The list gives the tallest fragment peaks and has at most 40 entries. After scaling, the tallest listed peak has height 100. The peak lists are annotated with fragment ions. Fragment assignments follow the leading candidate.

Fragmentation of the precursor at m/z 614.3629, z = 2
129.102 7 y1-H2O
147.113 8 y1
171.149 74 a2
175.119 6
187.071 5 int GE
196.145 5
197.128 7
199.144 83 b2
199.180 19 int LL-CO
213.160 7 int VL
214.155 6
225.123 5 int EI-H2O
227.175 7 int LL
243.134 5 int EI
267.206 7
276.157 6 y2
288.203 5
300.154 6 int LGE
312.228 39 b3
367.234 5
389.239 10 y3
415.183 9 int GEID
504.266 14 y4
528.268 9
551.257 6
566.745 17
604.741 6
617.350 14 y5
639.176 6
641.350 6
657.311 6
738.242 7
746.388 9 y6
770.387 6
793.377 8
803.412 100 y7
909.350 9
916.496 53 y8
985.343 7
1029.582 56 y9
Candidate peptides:
- VVLLGEIDLEK, probability 99%
Mods: none
Elemental formula: C56H98N12O18
Calculated mass: 1226.7122 Da
Precursor error: -0.8 ppm
Share of listed intensity explained: 80%
Bonds covered: 9 of 10
From protein: U6 snRNA-associated Sm-like protein LSm1 (LSM1, O15116)
Position in protein: 71-81
Species: Homo sapiens
Order not shown by the fragments: none

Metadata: Sample species: Homo sapiens. Fragmentation method: HCD.